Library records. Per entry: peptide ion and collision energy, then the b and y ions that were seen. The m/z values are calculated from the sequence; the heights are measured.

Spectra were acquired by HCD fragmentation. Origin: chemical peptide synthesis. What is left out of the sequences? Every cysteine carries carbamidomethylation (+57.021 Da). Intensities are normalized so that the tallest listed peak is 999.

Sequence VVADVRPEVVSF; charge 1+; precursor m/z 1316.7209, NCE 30
385.2082 30 b4
484.2766 20 b5
640.3777 100 b6
677.3505 50 y6
833.4516 30 y7
866.4730 50 b8
932.5200 999 y8
1047.5470 10 y9
1064.6099 10 b10

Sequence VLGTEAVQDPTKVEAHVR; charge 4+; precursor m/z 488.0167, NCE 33
175.1190 120 y1
206.1268 30 y3^2
213.1598 270 b2
241.6453 40 y4^2
270.1812 40 b3
274.1874 60 y2
346.2014 80 y9^3
355.7008 10 y6^2
411.2463 90 y3
419.7483 140 y7^2
427.2299 20 y11^3
470.2722 110 y8^2
482.2834 230 y4
518.7985 999 y9^2
571.3086 50 b6
576.3120 320 y10^2
611.3260 360 y5
640.3413 410 y11^2
670.3770 10 b7
689.8755 509 y12^2
710.3944 440 y6
725.3940 719 y13^2
789.9153 400 y14^2
838.4894 150 y7
840.4392 40 y15^2
868.9500 120 y16^2
939.5370 90 y8
1036.5898 400 y9
1151.6167 130 y10
1279.6753 30 y11

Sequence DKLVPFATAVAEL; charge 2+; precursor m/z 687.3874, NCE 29
132.1019 200 y1
244.1292 120 b2
261.1445 160 y2
332.1816 160 y3
357.2133 140 b3
386.2236 20 b7^2
431.2500 40 y4
436.7475 70 b8^2
456.2816 999 b4
472.2660 170 b9^2
502.2871 20 y5
521.8002 180 b10^2
553.3344 20 b5
557.3188 90 b11^2
603.3348 30 y6
621.8401 40 b12^2
674.3719 10 y7
700.4028 50 b6
771.4399 100 b7
872.4876 90 b8
918.4931 330 y9
943.5247 280 b9
1042.5931 260 b10
1113.6302 220 b11
1242.6729 90 b12

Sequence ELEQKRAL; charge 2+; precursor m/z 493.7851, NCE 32
132.1019 70 y1
203.1390 40 y2
243.1339 200 b2
308.2005 120 y5^2
359.2401 340 y3
372.1765 30 b3
372.7218 150 y6^2
392.7192 70 b6^2
428.2378 340 b7^2
429.2638 270 y7^2
487.3351 460 y4
615.3937 639 y5
744.4363 999 y6
855.4683 60 b7
857.5203 70 y7

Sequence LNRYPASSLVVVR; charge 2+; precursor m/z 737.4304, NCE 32
175.1190 729 y1
228.1343 140 b2
274.1874 60 y2
373.2558 50 y3
384.2354 440 b3
445.2299 80 b8^2
464.2847 40 y9^2
472.3242 30 y4
501.7720 160 b9^2
545.8164 20 y10^2
547.2987 120 b4
551.3062 150 b10^2
585.4083 30 y5
600.8404 40 b11^2
623.8669 110 y11^2
680.8884 80 y12^2
715.3886 30 b6
759.4723 80 y7
802.4206 30 b7
830.5094 80 y8
889.4526 80 b8
927.5622 999 y9
1002.5367 200 b9
1090.6255 519 y10
1101.6051 230 b10
1200.6736 160 b11
1299.7419 200 b12

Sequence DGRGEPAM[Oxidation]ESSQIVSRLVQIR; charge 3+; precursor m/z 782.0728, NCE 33
175.1190 999 y1
329.1568 285 b3
515.2208 714 b5
683.3107 143 b7
693.4148 571 y12^2
757.9361 285 y13^2
915.4987 428 y16^2
1008.5308 143 y18^2

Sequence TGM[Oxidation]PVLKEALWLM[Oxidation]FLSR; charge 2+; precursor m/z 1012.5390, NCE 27
306.1118 333 b3
502.2330 500 b5
615.3171 500 b6
669.3389 166 y5
782.4229 166 y6
859.9868 999 y14^2
943.4918 166 b9
968.5023 500 y7
1056.5758 166 b10
1081.5863 166 y8
1152.6234 500 y9
1281.6660 666 y10
1409.7610 666 y11
1522.8451 333 y12
1718.9662 166 y14

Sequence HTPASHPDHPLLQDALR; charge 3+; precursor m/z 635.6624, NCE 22
239.1139 440 b2
359.2401 30 y3
422.1908 40 b8^2
463.2769 50 y8^2
490.7203 50 b9^2
531.8063 60 y9^2
595.7887 10 b11^2
602.3256 20 y5
637.8462 100 y11^2
706.3757 10 y12^2
773.8735 20 b14^2
833.9366 999 y15^2
843.3744 20 b8
884.4604 70 y16^2
925.5466 60 y8
980.4333 20 b9
1062.6055 20 y9
1274.6852 10 y11

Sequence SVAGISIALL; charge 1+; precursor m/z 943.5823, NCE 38
132.1019 20 y1
187.1077 699 b2
245.1860 130 y2
258.1448 749 b3
315.1663 999 b4
316.2231 20 y3
428.2504 180 b5
515.2824 140 b6
628.3665 20 b7
699.4036 20 b8

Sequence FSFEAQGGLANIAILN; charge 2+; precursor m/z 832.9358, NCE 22
133.0608 176 y1
246.1448 999 y2
359.2289 176 y3
430.2660 162 y4
511.2187 88 b4
543.3501 59 y5
582.2559 73 b5
657.3930 73 y6
728.4301 88 y7
898.5356 29 y9
937.4414 118 b9
955.5571 88 y10
1008.4785 118 b10
1083.6157 59 y11
1122.5215 162 b11
1154.6528 44 y12
1235.6055 264 b12
1306.6426 587 b13
1419.7267 397 b14

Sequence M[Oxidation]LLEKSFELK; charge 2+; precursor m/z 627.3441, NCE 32
147.1128 639 y1
260.1969 849 y2
261.1267 769 b2
374.2108 599 b3
389.2395 100 y3
440.7424 30 y7^2
497.2844 320 y8^2
503.2534 140 b4
536.3079 150 y4
553.8264 140 y9^2
623.3399 480 y5
631.3484 40 b5
718.3804 70 b6
751.4349 490 y6
865.4488 60 b7
880.4775 749 y7
993.5615 999 y8
1106.6456 130 y9